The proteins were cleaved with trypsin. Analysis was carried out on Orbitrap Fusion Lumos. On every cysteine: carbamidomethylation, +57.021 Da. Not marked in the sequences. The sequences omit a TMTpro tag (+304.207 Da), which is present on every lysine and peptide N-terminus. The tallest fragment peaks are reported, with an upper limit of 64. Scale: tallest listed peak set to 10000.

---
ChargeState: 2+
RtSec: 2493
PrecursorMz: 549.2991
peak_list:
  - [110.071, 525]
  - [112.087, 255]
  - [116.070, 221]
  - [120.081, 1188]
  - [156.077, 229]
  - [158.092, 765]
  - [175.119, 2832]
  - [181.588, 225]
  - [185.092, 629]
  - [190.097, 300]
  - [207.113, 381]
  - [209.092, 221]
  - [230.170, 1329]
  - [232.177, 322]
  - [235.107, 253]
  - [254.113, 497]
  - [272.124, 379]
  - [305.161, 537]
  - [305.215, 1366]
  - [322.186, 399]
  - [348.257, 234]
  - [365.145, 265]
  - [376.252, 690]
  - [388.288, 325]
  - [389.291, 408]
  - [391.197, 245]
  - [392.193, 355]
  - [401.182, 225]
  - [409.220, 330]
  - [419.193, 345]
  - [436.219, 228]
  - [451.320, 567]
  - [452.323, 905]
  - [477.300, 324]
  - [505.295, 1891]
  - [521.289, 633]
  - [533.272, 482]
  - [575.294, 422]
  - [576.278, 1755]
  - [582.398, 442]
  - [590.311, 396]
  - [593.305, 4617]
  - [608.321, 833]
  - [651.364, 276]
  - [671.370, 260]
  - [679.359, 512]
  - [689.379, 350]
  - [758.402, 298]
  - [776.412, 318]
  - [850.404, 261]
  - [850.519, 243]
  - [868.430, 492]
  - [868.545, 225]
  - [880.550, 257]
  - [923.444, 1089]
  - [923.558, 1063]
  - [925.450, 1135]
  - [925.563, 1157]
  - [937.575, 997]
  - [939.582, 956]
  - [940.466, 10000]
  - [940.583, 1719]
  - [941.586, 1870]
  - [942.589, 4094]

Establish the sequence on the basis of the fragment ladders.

Precursor at m/z 549.2991 and 2+, hence neutral mass 1096.584 Da.

Start at 19.018 (water plus a proton) and follow the y series from the C-terminus:
y1 175.119: +156.101 = R
y2 322.186: +147.067 = F
y3 409.220: +87.034 = S
y5 593.305: +184.085 = a mass that would fit P + S
Whole peptide (MH+) minus the last y ion: 504.29 = a mass that would fit A + E, after taking off the terminal +304.21

From the N-terminus, the b series, with one proton (1.007) as its origin:
b1 376.252: +375.245 = A with the terminal +304.21
b2 505.295: +129.043 = E
b4 689.379: +184.084 = a mass that would fit P + S
b5 776.412: +87.033 = S
Remainder from the last b ion to MH+ minus water: 303.17 = a mass that would fit F + R

From these steps alone: AE<gap 184.084>SFR.

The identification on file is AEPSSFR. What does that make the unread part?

The gap of 184.084 is PS, calculated 184.085.
Its calculated mass is 1096.584 Da, and the precursor gives 1096.584.

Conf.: confident
Marked peaks:
112.09,Imm-R-NH3
120.08,Imm-F
158.09,y1-NH3
175.12,y1
254.11,internal-PSS-H2O
272.12,internal-PSS
305.16,y2-NH3
305.22,cleaved tag
322.19,y2
348.26,a1
376.25,b1
392.19,y3-NH3
409.22,y3
419.19,internal-PSSF
477.30,a2
505.30,b2
575.29,y5-H2O
576.28,y5-NH3
593.31,y5
671.37,b4-H2O
689.38,b4
758.40,b5-H2O
776.41,b5